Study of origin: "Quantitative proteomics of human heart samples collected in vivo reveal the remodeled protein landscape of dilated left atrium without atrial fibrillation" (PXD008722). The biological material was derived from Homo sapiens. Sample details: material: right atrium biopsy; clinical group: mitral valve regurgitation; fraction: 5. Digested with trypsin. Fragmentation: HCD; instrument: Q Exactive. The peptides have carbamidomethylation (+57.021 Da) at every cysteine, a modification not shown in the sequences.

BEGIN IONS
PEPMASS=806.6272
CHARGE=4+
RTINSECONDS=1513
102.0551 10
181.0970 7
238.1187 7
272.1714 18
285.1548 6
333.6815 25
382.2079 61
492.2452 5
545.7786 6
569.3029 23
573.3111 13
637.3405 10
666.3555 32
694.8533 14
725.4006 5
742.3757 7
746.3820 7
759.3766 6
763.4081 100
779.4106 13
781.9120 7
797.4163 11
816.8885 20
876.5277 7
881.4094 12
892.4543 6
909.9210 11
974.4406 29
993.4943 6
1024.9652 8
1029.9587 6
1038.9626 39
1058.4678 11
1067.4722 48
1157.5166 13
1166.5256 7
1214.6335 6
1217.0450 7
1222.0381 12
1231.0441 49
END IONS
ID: ERRPGGAGGPPIQDEDEGEEGPTEPPPAEPR
Match confidence: 0.99
Formula: C134H207N41O52; Calculated mass: 3222.4814 Da; Mass error: -0.5 ppm; Intensity explained: 88%; Cleavages seen: 17 of 30; Source protein: Protein phosphatase 1 regulatory subunit 12C (PPP1R12C, Q9BZL4); Position in protein: 362-392; Species: Homo sapiens; Order taken from the database: E1-G8, G9-I12, P27-E29, P30-R31
Ion assignments:
- 763.41: y7
- 382.21: y7++
- 1231.04: b24++
- 1067.47: b21++
- 1038.96: b20++
- 666.36: y6
- 974.44: b19++
- 333.68: y6++
- 569.30: y5
- 816.89: b16++
- 272.17: y2
- 694.85: b14++
- 573.31: b12++
- 1157.52: b23-H2O++
- 1222.04: y23++
- 881.41: b17++
- 1058.47: b21-H2O++
- 909.92: b18++
- 102.06: a1
- 637.34: b13++
- 746.38: y7-NH3
- 1166.53: b23++
- 1029.96: b20-H2O++
- 993.49: y9
- 285.15: y5++
- 892.45: y8
- 759.38: b15++
- 545.78: y10++
- 492.25: int(PPPAE)